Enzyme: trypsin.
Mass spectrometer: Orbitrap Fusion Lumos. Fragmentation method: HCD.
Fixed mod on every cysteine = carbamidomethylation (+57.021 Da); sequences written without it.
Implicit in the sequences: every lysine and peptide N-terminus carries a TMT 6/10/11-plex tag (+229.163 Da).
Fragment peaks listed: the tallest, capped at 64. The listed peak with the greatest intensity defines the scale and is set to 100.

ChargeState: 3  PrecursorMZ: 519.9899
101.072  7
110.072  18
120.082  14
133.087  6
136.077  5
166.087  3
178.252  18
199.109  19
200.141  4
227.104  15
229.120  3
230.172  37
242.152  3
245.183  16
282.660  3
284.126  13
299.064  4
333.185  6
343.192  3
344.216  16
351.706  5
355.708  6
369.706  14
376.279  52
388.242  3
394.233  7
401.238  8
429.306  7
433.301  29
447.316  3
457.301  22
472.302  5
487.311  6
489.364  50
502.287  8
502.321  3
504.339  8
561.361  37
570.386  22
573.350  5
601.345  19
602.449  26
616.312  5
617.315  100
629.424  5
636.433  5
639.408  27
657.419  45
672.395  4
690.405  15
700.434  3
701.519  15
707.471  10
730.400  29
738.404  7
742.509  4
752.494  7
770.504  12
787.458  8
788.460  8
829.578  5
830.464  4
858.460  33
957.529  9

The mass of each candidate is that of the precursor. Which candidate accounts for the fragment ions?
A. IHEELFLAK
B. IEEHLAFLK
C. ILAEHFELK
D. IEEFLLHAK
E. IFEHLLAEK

The answer is B. Matched b and y ion counts: 5 for A, 9 for B, 3 for C, 4 for D and 1 for E.

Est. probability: 99%
Annotation: 376.279 [y1+]; 489.364 [y2+]; 230.172 [tag ion]; 601.345 [b3+]; 110.072 [immonium H]; 245.183 [y2++]; 120.082 [immonium F]; 369.706 [b4++]; 707.471 [y4+]; 738.404 [b4+]; 636.433 [y3+]; 472.302 [b2+]; 573.350 [a3+]